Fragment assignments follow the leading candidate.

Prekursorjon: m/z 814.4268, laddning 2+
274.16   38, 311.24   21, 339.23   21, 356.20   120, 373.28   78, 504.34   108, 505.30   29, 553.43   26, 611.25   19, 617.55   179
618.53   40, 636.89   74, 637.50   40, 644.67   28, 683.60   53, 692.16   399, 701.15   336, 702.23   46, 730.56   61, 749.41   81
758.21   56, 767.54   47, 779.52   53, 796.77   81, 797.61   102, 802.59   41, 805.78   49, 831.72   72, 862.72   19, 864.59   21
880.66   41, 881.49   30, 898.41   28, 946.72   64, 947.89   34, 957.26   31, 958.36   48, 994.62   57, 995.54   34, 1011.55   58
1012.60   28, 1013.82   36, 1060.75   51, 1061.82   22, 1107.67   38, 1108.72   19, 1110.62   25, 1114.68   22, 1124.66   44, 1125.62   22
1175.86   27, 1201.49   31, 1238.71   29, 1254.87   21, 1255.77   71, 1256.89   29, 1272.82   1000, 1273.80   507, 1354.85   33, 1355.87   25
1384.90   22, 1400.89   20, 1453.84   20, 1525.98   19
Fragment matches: 1272.82: y11, 1273.80: y11 iso1, 692.16: y12-H2O++, 701.15: y12++, 617.55: y5, 356.20: b3, 504.34: y4, 797.61: b7, 373.28: y3, 831.72: y7, 946.72: y8, 730.56: y6, 1011.55: b9, 994.62: b9-NH3, 758.21: y13++, 779.52: b7-H2O, 1060.75: y9, 1124.66: b10, 880.66: b8-H2O, 618.53: y5 iso1, 274.16: y2, 1107.67: b10-NH3, 995.54: b9-NH3 iso1, 947.89: y8 iso1, 1354.85: b12, 505.30: y4 iso1, 1238.71: b11-NH3, 1012.60: b9 iso1, 898.41: b8, 1175.86: y10, 1355.87: b12 iso1, 1125.62: b10 iso1, 1061.82: y9 iso1, 339.23: b3-NH3, 1254.87: y11-H2O, 1400.89: y12, 1453.84: b13, 1108.72: b10-NH3 iso1
ID: INQPDNDTILMVVR
Assignment confidence: firm, 99%
Calculated mass: 1626.8399 Da
Precursor mass error: -0.5 ppm
Backbone bonds with an ion: 13 of 13
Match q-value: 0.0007
From protein: Rqc2 homolog RqcH (rqcH, A0A0H3K7Q0)
Residues: 26-39
Observed mass: 1626.839 Da

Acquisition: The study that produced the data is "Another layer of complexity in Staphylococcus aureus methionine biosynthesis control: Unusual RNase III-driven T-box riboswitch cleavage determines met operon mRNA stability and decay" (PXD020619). Species sampled: Staphylococcus aureus subsp. aureus str. Newman. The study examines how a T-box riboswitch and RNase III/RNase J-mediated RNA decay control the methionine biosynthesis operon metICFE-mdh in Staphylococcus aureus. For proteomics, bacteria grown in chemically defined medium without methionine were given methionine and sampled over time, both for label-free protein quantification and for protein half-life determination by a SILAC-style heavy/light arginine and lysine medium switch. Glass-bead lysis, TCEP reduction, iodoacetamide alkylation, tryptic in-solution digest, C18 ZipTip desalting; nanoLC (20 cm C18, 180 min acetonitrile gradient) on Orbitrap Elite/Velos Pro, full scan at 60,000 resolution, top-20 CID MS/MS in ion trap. The sample: strain: Newman; material: cells; medium: chemically defined medium without methionine; treatment: methionine addition after methionine deprivation; dose: 10 mM methionine. Protein digestion was performed with trypsin. Expect fragment mass errors of up to 0.5 m/z.